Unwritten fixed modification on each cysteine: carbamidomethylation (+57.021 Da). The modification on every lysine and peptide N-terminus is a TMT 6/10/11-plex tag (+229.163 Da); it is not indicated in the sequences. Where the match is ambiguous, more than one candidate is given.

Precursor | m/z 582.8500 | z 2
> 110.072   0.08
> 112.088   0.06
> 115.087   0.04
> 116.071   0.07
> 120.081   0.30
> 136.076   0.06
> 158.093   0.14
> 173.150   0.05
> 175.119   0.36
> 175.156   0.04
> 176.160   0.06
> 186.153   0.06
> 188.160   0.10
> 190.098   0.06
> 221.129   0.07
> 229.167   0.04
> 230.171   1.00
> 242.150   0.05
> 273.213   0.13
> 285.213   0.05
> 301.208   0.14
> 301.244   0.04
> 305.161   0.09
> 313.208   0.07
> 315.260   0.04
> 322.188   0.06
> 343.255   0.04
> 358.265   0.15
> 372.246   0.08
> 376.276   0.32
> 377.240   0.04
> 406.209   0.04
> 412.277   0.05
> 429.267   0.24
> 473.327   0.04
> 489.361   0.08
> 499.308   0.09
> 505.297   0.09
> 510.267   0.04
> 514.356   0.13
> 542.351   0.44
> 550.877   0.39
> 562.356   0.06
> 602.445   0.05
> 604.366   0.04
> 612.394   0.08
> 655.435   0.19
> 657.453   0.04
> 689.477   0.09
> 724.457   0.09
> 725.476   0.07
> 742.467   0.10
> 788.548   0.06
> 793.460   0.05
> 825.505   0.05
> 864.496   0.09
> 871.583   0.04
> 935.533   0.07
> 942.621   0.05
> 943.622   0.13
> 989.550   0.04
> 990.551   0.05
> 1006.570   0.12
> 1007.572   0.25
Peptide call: AAGLLSTFR, confident
Error: -0.9 ppm; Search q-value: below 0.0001; From protein: Collagen alpha-1(XV) chain (Col15a1, O35206); Species: Mus musculus; Observed mass: 1163.685 Da; Order taken from the database: none
Identified fragments: immonium R-17 (112.088) | immonium F (120.081) | y1-17 (158.093) | y1 (175.119) | cleaved tag (230.171) | internal AGL (242.150) | a1 (273.213) | b1 (301.208) | y2-17 (305.161) | y2 (322.188) | b2 (372.246) | y3-17 (406.209) | b3 (429.267) | y4 (510.267) | a4 (514.356) | b4 (542.351) | b5 (655.435) | b6-18 (724.457) | b6 (742.467) | y7 (793.460) | b7-18 (825.505) | y8 (864.496)

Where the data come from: The sample was obtained from Mus musculus. Sample conditions: material: skeletal muscle. The peptides result from digestion with trypsin. Instrument of acquisition: Q Exactive HF.